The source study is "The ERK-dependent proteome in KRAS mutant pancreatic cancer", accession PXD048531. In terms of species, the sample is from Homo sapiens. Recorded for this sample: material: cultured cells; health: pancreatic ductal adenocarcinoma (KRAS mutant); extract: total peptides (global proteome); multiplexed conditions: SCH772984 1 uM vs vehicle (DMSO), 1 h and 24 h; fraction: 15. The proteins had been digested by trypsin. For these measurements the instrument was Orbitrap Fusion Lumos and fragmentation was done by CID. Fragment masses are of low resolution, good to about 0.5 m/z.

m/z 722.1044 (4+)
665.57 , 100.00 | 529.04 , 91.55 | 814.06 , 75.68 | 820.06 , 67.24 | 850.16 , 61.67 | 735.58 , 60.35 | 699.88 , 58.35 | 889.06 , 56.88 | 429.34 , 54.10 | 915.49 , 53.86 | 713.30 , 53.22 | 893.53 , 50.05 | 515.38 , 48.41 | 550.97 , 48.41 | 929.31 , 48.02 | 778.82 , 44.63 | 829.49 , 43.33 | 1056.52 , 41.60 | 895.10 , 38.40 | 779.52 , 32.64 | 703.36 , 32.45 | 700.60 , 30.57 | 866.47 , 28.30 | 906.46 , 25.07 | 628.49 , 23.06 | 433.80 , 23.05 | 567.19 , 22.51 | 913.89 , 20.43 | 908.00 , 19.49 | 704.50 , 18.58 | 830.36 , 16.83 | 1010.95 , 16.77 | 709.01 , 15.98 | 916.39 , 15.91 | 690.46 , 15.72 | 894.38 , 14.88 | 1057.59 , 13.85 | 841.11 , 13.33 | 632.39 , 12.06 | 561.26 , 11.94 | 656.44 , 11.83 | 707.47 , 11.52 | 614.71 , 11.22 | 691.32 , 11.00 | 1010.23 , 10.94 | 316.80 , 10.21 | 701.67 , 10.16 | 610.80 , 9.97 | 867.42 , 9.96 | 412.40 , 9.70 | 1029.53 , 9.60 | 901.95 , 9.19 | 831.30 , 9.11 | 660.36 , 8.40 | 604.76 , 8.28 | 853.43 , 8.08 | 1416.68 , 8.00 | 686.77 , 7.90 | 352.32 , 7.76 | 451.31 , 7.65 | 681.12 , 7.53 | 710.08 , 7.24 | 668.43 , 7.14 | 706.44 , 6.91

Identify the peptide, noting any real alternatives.
[+304.2071]-QQAAYYAQTSPQGMPQHPPAPQGQ (prob. 99%)

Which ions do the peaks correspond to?
429.34 y4 | 1056.52 y10 | 529.04 y10^2 | 686.77 y13^2 | 735.58 y14^2 | 778.82 y15^2 | 829.49 y16^2 | 893.53 y17^2 | 929.31 y18^2 | 1010.95 y19^2 | 561.26 b2 | 632.39 b3 | 316.80 b3^2 | 703.36 b4 | 352.32 b4^2 | 866.47 b5 | 433.80 b5^2 | 1029.53 b6 | 1416.68 b10 | 709.01 b10^2 | 850.16 b13^2 | 915.49 b14^2 | 841.11 b13-H2O^2 | 906.46 b14-H2O^2 | 704.50 b4 M+1 | 867.42 b5 M+1 | 1057.59 y10 M+1

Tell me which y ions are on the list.
y4, y10, y13, y14, y15, y16, y17, y18 and y19.

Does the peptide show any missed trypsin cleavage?
No.

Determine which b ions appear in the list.
b2, b3, b4, b5, b6, b10, b13 and b14.